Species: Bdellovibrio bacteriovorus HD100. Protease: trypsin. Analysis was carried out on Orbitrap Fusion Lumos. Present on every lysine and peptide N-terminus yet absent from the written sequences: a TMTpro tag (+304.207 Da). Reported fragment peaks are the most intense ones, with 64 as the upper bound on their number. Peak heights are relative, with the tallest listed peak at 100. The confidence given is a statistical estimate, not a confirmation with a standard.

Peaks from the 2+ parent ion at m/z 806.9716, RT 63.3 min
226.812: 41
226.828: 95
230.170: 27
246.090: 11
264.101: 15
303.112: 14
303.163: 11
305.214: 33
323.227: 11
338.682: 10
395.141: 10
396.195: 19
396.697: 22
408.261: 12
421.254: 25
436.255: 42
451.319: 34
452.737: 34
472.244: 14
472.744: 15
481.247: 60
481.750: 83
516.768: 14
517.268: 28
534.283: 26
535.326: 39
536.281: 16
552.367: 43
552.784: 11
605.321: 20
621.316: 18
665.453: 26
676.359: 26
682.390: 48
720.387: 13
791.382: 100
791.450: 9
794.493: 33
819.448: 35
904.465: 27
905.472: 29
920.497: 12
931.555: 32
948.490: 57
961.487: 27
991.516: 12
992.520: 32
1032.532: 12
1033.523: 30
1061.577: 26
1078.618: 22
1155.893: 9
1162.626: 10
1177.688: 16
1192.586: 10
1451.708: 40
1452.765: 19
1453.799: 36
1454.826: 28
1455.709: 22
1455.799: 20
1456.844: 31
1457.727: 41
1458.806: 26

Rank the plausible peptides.
MVFHEITK
Match confidence: 99%

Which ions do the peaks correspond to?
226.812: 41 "none"
226.828: 95 "none"
230.170: 27 "none"
246.090: 11 "none"
264.101: 15 "none"
303.112: 14 "none"
303.163: 11 "none"
305.214: 33 "tag ion"
323.227: 11 "none"
338.682: 10 "none"
395.141: 10 "none"
396.195: 19 "none"
396.697: 22 "none"
408.261: 12 "a(1)"
421.254: 25 "none"
436.255: 42 "b(1)"
451.319: 34 "y(1)"
452.737: 34 "none"
472.244: 14 "none"
472.744: 15 "none"
481.247: 60 "none"
481.750: 83 "none"
516.768: 14 "none"
517.268: 28 "none"
534.283: 26 "none"
535.326: 39 "b(2)"
536.281: 16 "none"
552.367: 43 "y(2)"
552.784: 11 "none"
605.321: 20 "none"
621.316: 18 "none"
665.453: 26 "y(3)"
676.359: 26 "none"
682.390: 48 "b(3)"
720.387: 13 "none"
791.382: 100 "none"
791.450: 9 "a(4)"
794.493: 33 "y(4)"
819.448: 35 "b(4)"
904.465: 27 "none"
905.472: 29 "none"
920.497: 12 "a(5)"
931.555: 32 "y(5)"
948.490: 57 "b(5)"
961.487: 27 "none"
991.516: 12 "none"
992.520: 32 "none"
1032.532: 12 "none"
1033.523: 30 "none"
1061.577: 26 "b(6)"
1078.618: 22 "y(6)"
1155.893: 9 "none"
1162.626: 10 "b(7)"
1177.688: 16 "y(7)"
1192.586: 10 "none"
1451.708: 40 "none"
1452.765: 19 "none"
1453.799: 36 "none"
1454.826: 28 "none"
1455.709: 22 "none"
1455.799: 20 "none"
1456.844: 31 "none"
1457.727: 41 "none"
1458.806: 26 "none"
Probable second peptide in the scan: SNDVIQDDVFR (2+, m/z 806.42): y(3) 421.254, y(4) 536.281, b(3) 621.316, b(4) 720.387, y(8) 991.516